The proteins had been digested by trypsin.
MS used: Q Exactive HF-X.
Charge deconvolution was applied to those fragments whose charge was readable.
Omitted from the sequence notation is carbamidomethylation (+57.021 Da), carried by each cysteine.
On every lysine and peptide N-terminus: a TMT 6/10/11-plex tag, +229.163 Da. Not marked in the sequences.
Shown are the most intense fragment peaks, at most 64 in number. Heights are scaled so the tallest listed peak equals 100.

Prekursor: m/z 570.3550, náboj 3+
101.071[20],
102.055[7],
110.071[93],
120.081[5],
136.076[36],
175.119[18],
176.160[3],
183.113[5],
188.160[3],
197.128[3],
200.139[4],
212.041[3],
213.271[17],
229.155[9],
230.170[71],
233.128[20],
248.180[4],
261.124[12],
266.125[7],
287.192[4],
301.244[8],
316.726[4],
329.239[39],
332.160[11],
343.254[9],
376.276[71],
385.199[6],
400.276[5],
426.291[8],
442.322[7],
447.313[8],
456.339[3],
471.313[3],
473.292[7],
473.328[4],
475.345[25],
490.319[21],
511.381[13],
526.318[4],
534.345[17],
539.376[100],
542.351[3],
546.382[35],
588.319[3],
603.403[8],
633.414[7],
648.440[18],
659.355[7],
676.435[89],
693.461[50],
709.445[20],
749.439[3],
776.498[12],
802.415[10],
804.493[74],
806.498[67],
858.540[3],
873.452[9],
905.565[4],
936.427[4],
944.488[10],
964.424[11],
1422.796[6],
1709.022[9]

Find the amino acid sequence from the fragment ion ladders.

From precursor m/z 570.3550 and charge 3+, the neutral mass comes to 1708.043 Da.

Series: y; read from: C-terminus; start: water plus a proton (19.018):
y1 376.276: +357.258 = K(+229.16)
y2 475.345: +99.069 = V
y3 546.382: +71.037 = A
y4 709.445: +163.063 = Y
y5 806.498: +97.053 = P
y6 905.565: +99.067 = V
From the final y ion to the whole peptide (MH+): 803.49 = residues not identified by this step

With a proton (1.007) as the starting point, the b ladder from the N-terminus reads:
b1 329.239: +328.232 = V with the terminal +229.16
b2 426.291: +97.052 = P
b3 539.376: +113.085 = L/I
b4 676.435: +137.059 = H
b5 804.493: +128.058 = Q

The peptide assignment is VPLHQVPYAVK, for which the calculated mass is 1708.044 Da. The ladders do not distinguish L from I.

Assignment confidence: high
Identified fragments: 376.276 -> y1, 475.345 -> y2, 546.382 -> y3, 709.445 -> y4, 806.498 -> y5, 905.565 -> y6, 329.239 -> b1, 426.291 -> b2, 539.376 -> b3, 676.435 -> b4, 804.493 -> b5, 301.244 -> a1, 511.381 -> a3, 648.440 -> a4, 776.498 -> a5, 197.128 -> internal-VP, 233.128 -> internal-PY-CO, 261.124 -> internal-PY, 266.125 -> internal-HQ, 332.160 -> internal-PYA, 101.071 -> Q immonium, 110.071 -> H immonium, 136.076 -> Y immonium, 230.170 -> intact tag